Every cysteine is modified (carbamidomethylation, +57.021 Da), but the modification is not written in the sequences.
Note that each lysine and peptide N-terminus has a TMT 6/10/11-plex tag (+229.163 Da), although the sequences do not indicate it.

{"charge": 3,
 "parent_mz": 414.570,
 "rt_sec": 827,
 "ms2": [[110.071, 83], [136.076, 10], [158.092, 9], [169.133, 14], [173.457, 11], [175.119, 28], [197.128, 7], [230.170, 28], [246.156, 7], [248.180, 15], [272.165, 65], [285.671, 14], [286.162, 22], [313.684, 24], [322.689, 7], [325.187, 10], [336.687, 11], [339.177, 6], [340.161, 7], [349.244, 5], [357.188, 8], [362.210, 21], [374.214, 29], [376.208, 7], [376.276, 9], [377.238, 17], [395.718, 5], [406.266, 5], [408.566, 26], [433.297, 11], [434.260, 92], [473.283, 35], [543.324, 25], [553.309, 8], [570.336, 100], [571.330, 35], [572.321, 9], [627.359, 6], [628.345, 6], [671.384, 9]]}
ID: FGHTPVQAR
Certainty: 99%
Elemental formula: C53[13C]4H89N16[15N]O14 | Theoretical neutral mass: 1240.6879 Da | Matched intensity: 71% | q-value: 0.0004 | From protein: Pantetheine hydrolase VNN2 (VNN2, O95498) | Residues: 116-124 | Protein's organism: Homo sapiens | Measured neutral mass: 1240.688 Da
Annotated peaks: H immonium at 110.071, y1-NH3+ at 158.092, int. PV-CO at 169.133, y1+ at 175.119, int. PV at 197.128, cleaved tag at 230.170, y2+ at 246.156, y5++ at 285.671, b3++ at 286.162, int. PVQ at 325.187, b4++ at 336.687, a1+ at 349.244, y3-NH3+ at 357.188, y3+ at 374.214, b5-H2O++ at 376.208, b1+ at 377.238, y7-H2O++ at 395.718, a2+ at 406.266, parent-H2O+++ at 408.566, b2+ at 434.260, y4+ at 473.283, a3+ at 543.324, b3-H2O+ at 553.309, y5+ at 570.336, y6+ at 671.384

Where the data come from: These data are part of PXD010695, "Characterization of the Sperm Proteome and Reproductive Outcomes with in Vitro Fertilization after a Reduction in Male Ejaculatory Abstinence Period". The material is from Homo sapiens. Sample conditions: material: sperm from semen; clinical group: normal. Peptides were generated by digestion with trypsin. How were the spectra acquired? On Orbitrap Fusion, using HCD.